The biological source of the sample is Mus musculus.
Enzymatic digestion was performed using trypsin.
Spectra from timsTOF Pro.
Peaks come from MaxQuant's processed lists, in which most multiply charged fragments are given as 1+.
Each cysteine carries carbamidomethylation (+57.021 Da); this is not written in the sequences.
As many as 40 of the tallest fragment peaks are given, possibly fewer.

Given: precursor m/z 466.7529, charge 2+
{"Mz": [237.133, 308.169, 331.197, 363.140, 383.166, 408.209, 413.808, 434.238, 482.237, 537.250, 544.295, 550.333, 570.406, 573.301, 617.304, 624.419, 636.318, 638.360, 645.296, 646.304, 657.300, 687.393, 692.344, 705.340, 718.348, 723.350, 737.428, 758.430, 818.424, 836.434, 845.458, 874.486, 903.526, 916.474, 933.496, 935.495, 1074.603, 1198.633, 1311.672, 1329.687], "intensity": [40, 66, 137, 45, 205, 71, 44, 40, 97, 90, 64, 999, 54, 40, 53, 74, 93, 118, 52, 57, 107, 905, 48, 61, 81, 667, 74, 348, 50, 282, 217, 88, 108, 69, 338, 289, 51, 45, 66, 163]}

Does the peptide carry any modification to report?
No, none to report.

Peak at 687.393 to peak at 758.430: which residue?
Here the gap is 71.037, a match for alanine (A) with its residue mass of 71.037.

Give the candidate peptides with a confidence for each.
SSAHVYLR
Assignment confidence: 0.99

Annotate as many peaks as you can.
550.33,y4
687.39,y5
758.43,y6
845.46,y7
383.17,b4
482.24,b5
308.17,int(AHV)
617.30,a6
645.30,b6
434.24,y3-NH3
237.13,int(HV)

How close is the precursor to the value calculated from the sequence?
The theoretical m/z is 466.7511, which gives an error of +3.9 ppm.

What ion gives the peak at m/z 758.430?
m/z 758.430 is y6: the last 6 residues (AHVYLR), charge 1+.